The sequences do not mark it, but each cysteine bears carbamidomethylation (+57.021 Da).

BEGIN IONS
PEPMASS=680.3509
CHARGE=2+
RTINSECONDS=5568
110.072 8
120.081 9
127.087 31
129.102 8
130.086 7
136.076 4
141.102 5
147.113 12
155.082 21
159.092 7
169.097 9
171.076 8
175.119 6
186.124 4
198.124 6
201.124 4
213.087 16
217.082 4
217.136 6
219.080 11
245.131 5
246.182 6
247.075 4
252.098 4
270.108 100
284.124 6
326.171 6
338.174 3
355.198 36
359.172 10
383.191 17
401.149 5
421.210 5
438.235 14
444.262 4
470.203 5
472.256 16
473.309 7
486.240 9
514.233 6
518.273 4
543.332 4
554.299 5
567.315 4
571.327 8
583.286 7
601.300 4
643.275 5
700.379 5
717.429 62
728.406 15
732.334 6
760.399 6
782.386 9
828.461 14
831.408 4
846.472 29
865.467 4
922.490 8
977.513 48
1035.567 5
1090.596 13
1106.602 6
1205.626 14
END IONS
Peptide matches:
1) GPDLMEPFNLVK	99%
Monoisotopic mass: 1358.6904 Da
Backbone bonds with an ion: 8 of 11
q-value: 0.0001
Source protein: TonB-dependent receptor (EHO51_18565, A0A3G8MAD8)
Peak annotations: 147.113 -> y1, 246.182 -> y2, 473.309 -> y4, 717.429 -> y6, 846.472 -> y7, 977.513 -> y8, 1090.596 -> y9, 1205.626 -> y10, 155.082 -> b2, 270.108 -> b3, 383.191 -> b4, 514.233 -> b5, 643.275 -> b6, 129.102 -> y1-H2O, 130.086 -> y1-NH3, 828.461 -> y7-H2O, 252.098 -> b3-H2O, 127.087 -> a2, 355.198 -> a4, 486.240 -> a5, 213.087 -> int. PD, 217.136 -> int. LM-CO, 245.131 -> int. LM, 326.171 -> int. PDL, 359.172 -> int. PFN, 472.256 -> int. PFNL, 571.327 -> int. PFNLV, 120.081 -> F immonium

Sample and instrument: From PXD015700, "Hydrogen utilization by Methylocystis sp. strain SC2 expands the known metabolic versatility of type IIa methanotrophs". The sample was taken from Methylocystis hydrogenophila. Recorded for this sample: strain: SC2; material: cells. Proteins were cut into peptides with trypsin. The instrument was Q Exactive.